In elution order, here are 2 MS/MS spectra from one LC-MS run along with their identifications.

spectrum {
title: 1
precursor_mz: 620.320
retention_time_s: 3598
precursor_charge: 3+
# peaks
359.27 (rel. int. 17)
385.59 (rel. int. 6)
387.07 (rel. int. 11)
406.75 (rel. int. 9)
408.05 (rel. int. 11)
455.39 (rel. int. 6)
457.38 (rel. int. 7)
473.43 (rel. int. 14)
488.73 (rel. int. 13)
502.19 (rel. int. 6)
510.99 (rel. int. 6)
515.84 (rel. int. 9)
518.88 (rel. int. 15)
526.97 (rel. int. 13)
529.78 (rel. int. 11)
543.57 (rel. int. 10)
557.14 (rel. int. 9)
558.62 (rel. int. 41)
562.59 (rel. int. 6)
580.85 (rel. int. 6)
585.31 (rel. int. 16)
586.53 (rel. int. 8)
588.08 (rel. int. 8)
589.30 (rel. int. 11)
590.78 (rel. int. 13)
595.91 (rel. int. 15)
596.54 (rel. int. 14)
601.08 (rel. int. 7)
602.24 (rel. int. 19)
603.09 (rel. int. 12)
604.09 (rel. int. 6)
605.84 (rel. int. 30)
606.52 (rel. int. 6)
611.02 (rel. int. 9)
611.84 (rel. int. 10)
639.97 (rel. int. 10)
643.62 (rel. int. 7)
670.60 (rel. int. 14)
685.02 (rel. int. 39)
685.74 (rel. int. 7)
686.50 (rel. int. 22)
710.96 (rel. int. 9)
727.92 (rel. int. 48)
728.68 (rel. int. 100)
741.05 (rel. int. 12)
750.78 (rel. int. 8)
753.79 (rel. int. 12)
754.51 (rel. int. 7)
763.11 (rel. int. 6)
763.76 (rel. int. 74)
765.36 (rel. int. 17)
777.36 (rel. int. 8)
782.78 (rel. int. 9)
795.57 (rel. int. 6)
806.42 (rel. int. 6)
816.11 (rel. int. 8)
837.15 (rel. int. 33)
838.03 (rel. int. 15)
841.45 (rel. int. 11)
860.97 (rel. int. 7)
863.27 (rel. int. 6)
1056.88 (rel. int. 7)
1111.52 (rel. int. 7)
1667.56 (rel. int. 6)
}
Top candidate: ADFADEC[+71.0371]PKPELLAIR (0.90)
Peak assignments: 359.27 is y3 | 387.07 is b4-18 | 455.39 is y4-17 | 502.19 is b5-18 | 515.84 is b9-18^2+ | 518.88 is y9^2+ | 558.62 is y14^3+ | 585.31 is y5 | 605.84 is y10^2+ | 670.60 is y11^2+ | 727.92 is y12^2+ | 750.78 is b13^2+ | 754.51 is y13-18^2+ | 763.76 is y13^2+ | 777.36 is b14-18^2+ | 837.15 is y14^2+

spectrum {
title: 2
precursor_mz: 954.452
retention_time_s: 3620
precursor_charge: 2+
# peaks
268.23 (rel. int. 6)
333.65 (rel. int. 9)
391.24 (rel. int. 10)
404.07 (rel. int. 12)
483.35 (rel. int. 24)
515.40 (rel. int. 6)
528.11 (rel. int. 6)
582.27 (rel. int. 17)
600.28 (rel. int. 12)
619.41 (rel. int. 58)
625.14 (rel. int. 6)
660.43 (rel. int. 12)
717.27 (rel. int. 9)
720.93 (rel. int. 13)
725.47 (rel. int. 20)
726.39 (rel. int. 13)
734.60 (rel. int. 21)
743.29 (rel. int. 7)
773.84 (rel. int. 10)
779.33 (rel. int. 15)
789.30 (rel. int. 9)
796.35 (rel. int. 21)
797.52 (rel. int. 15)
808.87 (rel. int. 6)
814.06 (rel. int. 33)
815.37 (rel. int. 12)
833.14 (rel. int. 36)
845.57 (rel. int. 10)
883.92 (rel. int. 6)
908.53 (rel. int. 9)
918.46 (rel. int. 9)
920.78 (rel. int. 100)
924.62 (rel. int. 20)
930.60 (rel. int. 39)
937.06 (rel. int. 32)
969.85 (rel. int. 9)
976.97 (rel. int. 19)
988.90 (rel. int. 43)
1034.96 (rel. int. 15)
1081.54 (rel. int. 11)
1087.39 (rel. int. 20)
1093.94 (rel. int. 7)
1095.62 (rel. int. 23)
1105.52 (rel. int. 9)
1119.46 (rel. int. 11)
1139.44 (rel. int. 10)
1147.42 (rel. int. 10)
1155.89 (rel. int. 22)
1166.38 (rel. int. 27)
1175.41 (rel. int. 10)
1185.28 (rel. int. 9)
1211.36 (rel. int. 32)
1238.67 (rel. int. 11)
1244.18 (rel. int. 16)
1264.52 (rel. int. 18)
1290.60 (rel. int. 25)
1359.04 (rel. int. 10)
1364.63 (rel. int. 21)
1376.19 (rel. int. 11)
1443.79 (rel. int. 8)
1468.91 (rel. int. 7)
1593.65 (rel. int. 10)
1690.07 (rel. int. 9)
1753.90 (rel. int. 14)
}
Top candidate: SINTEVVAC[+71.0371]SVDSQFTH (0.90)
Peak assignments: 404.07 is y3 | 515.40 is y4-17 | 528.11 is b5-17 | 619.41 is y5 | 725.47 is b7-18 | 734.60 is y6 | 743.29 is b7 | 920.78 is y8 | 1264.52 is y11 | 1593.65 is y14

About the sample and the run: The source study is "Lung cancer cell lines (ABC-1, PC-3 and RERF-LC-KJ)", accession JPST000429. Derived from Homo sapiens. Experimental condition: strain: RERF-LC-KJ; material: cells; health: lung adenocarcinoma. Digestion: trypsin. The instrument was LTQ Orbitrap, and the fragmentation method was CID. MS2 resolution: low (0.5 m/z tolerance).